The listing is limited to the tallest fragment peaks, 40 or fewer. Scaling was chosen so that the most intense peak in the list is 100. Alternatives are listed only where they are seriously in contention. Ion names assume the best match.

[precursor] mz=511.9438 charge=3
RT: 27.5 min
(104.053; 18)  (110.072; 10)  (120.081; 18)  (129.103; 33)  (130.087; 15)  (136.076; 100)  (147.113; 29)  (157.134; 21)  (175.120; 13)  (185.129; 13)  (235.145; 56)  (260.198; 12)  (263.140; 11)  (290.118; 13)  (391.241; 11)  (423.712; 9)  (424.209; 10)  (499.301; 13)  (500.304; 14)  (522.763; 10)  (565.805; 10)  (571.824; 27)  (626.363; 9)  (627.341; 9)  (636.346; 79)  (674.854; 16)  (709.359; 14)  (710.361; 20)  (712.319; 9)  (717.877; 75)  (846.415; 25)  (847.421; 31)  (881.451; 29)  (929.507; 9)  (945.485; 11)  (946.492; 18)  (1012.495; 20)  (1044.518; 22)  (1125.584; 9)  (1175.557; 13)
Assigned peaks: y(1) +K 147.113, y(2) +I 260.198, y(3) +M 391.241, y(10)++ 571.824, y(11)++ +E 636.346, y(12)++ +Y 717.877, b(2) +VY 263.140, y(1)-H2O 129.103, y(1)-NH3 130.087, y(11)-H2O++ 627.341, y(12)-NH3++ 709.359, b(10)-H2O 1125.584, a(2) 235.145, Imm-M 104.053, Imm-Y 136.076
Putative IDs: {"VYEGRPNIVDMIK": "95%"}
Modified residues: none
Formula: C68H112N18O20S
Calculated monoisotopic mass: 1532.8021 Da
Mass error: +4.9 ppm
Share of listed intensity explained: 56%
Bond coverage: 6 of 12
Species: Nitratidesulfovibrio vulgaris
Order not shown by the fragments: G4-D10

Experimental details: Organisms in this study: Nitratidesulfovibrio vulgaris str. Hildenborough and Methanococcus maripaludis S2. The sample: material: whole cells; medium: CCMA medium, anaerobic, 37 °C; time: stationary phase. Digestion protease: trypsin. The mass spectrometer used was Orbitrap Exploris 480, with HCD as the fragmentation method.